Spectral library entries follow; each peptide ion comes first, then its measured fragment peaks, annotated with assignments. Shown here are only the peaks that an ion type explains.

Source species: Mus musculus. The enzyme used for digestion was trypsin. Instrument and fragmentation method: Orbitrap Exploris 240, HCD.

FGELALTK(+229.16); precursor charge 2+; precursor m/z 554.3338
120.08  58 F immonium
177.10  13 a2
205.10  61 b2
230.17  52 tag ion
300.16  25 int GEL
306.14  10 a3
334.14  49 b3
371.19  8 int GELA
376.28  57 y1
477.32  100 y2
590.41  95 y3
661.44  81 y4
774.53  18 y5
Posterior probability: 99%

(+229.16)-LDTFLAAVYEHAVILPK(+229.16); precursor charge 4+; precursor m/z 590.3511
110.07  47 H immonium
120.08  50 F immonium
136.08  11 Y immonium
230.17  17 tag ion
237.17  20 y2++
376.28  56 y1
473.33  100 y2
559.33  32 b3
706.39  36 b4
745.40  21 b11++
780.92  14 b12++
781.42  24 b12++ isotope
819.48  14 b5
890.52  27 b6
1060.62  15 b8
Posterior probability: 99%

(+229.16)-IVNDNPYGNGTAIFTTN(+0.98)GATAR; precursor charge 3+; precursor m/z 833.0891
120.08  11 F immonium
136.08  20 Y immonium
175.12  16 y1
230.17  45 tag ion
327.13  12 int DNP
343.25  13 b1
442.32  11 b2
475.26  58 y5
556.36  9 b3
590.29  22 y6
671.39  42 b4
691.34  16 y7
768.41  6 b5-NH3
785.43  100 b5
792.38  21 y8
939.45  38 y9
1017.55  8 a7
1045.55  14 b7
1052.54  14 y10
1102.57  7 b8
1123.57  11 y11
Posterior probability: 99%